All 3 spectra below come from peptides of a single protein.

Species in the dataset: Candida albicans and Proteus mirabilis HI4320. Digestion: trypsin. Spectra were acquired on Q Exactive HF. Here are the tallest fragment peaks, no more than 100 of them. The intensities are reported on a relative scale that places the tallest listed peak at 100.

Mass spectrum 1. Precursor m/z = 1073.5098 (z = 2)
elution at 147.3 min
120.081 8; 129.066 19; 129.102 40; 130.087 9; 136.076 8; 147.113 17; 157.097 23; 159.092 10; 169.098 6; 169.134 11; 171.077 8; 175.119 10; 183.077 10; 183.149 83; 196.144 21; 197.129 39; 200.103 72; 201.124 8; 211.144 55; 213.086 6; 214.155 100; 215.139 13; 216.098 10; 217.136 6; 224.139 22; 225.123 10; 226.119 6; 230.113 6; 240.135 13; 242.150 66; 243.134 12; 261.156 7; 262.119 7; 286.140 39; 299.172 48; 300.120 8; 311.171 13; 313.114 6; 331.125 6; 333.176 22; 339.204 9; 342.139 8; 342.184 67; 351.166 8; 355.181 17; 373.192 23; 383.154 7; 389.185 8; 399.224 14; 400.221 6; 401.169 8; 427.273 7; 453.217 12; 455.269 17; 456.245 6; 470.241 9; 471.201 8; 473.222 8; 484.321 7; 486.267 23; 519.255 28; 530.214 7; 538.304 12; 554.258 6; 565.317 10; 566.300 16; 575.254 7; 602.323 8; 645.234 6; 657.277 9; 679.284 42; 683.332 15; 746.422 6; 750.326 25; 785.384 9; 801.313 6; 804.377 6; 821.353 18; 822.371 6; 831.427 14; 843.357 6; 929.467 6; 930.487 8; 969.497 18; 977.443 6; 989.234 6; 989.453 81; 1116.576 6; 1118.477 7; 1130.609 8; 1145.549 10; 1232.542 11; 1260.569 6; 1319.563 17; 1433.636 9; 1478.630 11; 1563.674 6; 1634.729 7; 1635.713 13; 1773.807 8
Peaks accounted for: 129.102: y1-H2O | 130.087: y1-NH3 | 147.113: y1 | 159.092: imm W | 214.155: a2 | 224.139: b2-H2O | 225.123: b2-NH3 | 240.135: PAA internal | 242.150: b2 | 311.171: PAAA internal | 313.114: SNE-H2O internal | 331.125: SNE internal | 333.176: y3 | 342.184: IMP internal | 355.181: b3-H2O | 373.192: b3 | 453.217: b4-NH3 | 455.269: IMPI internal | 470.241: b4 | 471.201: PAAAC[+57.0215] internal | 473.222: MPIM internal | 519.255: y4 | 565.317: b5-H2O | 566.300: b5-NH3 | 657.277: PAAAC[+57.0215]W internal | 679.284: y5 | 750.326: y6 | 821.353: y7 | 989.453: y9 | 1118.477: y10 | 1232.542: y11 | 1319.563: y12 | 1563.674: y14 | 1773.807: y16
Candidate: QIMPIMLSNEPAAAC[+57.0215]WGEK, 99%
Likely co-fragmented peptide: GVEIIGVSMDSEFVHNAWR, 2+, precursor 1073.52. Ions: 157.097: b2 | 175.119: y1 | 286.140: b3 | 399.224: b4 | 683.332: y5 | 929.467: y7 | 1145.549: y9 | 1260.569: y10 | 1634.729: y14

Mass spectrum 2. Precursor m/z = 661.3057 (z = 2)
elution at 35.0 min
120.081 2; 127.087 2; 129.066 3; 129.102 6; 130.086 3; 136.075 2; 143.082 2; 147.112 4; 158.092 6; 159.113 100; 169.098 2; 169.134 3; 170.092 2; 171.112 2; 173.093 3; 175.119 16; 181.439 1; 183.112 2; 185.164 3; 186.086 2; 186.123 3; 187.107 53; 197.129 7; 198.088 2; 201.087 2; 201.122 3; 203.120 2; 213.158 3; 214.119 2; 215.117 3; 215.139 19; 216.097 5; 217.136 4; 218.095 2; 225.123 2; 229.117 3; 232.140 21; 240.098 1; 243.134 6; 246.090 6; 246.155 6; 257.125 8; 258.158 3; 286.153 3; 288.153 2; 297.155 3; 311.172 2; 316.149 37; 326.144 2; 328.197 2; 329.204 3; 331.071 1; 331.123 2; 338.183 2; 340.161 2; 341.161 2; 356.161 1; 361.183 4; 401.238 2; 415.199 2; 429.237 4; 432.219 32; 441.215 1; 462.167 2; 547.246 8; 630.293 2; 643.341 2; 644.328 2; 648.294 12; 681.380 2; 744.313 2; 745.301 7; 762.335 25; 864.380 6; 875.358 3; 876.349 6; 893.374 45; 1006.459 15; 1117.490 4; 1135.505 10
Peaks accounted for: 158.092: y1-NH3 | 159.113: a2 | 169.098: b2-H2O | 173.093: AE-CO internal | 175.119: y1 | 187.107: b2 | 198.088: NT-H2O internal | 201.087: AE internal | 201.122: VE-CO internal | 215.139: EI-CO internal | 216.097: NT internal | 218.095: MN-CO internal | 225.123: EI-H2O internal | 229.117: VE internal | 232.140: y2 | 243.134: EI internal | 246.090: MN internal | 288.153: a3 | 316.149: b3 | 331.123: NTD internal | 361.183: y3 | 401.238: a4 | 429.237: b4 | 432.219: y4 | 462.167: MNTD internal | 547.246: y5 | 648.294: y6 | 762.335: y7 | 875.358: y8-H2O | 876.349: y8-NH3 | 893.374: y8 | 1006.459: y9 | 1117.490: y10-H2O | 1135.505: y10
Candidate: SVEIMNTDAEGR, 99%

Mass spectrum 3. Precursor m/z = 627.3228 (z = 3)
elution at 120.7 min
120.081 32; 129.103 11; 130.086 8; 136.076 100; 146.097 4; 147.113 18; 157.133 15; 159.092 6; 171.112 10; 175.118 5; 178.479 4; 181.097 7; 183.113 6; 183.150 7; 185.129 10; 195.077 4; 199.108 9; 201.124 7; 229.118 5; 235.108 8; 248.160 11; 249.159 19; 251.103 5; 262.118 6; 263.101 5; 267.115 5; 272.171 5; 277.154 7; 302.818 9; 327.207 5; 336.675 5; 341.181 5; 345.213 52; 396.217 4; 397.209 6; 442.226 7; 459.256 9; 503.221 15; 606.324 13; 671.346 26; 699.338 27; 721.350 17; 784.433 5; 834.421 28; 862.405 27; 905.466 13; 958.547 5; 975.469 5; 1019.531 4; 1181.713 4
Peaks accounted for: 120.081: imm F | 129.103: y1-H2O | 130.086: y1-NH3 | 136.076: imm Y | 147.113: y1 | 157.133: LA-CO internal | 171.112: PT-CO internal | 181.097: PT-H2O internal | 185.129: LA internal | 199.108: PT internal | 201.124: LD-CO internal | 229.118: LD internal | 235.108: DF-CO internal | 248.160: y2 | 249.159: YL-CO internal | 262.118: FN internal | 263.101: DF internal | 277.154: YL internal | 345.213: y3 | 442.226: y4-NH3 | 459.256: y4 | 503.221: b5 | 606.324: y5 | 671.346: a7 | 699.338: b7 | 721.350: y6 | 862.405: b8 | 905.466: y8
Candidate: GSSRDPVYLALDFNPTK, 99%

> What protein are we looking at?
Peptidase B (pepB, B4EZU1, Proteus mirabilis).

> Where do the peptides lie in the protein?
QIMPIMLSNEPAAACWGEK (4-22), GSSRDPVYLALDFNPTK (167-183), SVEIMNTDAEGR (271-282).

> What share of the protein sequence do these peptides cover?
Residues covered: 48; residues in the protein: 431; coverage: 11%.